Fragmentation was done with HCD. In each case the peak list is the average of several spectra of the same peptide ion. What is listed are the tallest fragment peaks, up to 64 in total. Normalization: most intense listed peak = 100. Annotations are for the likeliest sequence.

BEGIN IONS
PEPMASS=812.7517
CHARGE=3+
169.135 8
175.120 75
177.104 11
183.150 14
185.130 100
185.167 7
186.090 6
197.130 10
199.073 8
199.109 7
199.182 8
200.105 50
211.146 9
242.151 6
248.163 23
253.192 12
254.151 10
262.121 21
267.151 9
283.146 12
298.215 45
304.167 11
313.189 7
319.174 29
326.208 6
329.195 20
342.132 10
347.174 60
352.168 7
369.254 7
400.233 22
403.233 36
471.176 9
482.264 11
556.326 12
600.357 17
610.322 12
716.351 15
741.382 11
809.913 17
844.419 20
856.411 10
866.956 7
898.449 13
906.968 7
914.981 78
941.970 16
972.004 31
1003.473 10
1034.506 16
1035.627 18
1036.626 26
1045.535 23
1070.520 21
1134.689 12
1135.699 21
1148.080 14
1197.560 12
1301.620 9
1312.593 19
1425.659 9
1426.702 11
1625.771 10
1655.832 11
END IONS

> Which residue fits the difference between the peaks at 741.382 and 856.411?
Here the gap is 115.029, a match for aspartate (D) with its residue mass of 115.027.

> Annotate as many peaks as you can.
248.16  y2 +TK
482.26  y4 +YA
741.38  y7 +TSA
856.41  y8 +D
1003.47  y9 +F
1197.56  y10 +H(cam)
1312.59  y11 +D
1425.66  y12 +I
1625.77  y14 +SL
898.45  y16(2+) +GI
941.97  y17(2+) +S
1034.51  y19(2+) +GQ
185.13  b2 +AL
298.22  b3 +L
369.25  b4 +A
242.15  int. LAG

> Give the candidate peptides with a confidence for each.
ALLAGQSGISLIDH(cam)FDTSAYATK
Certainty: very high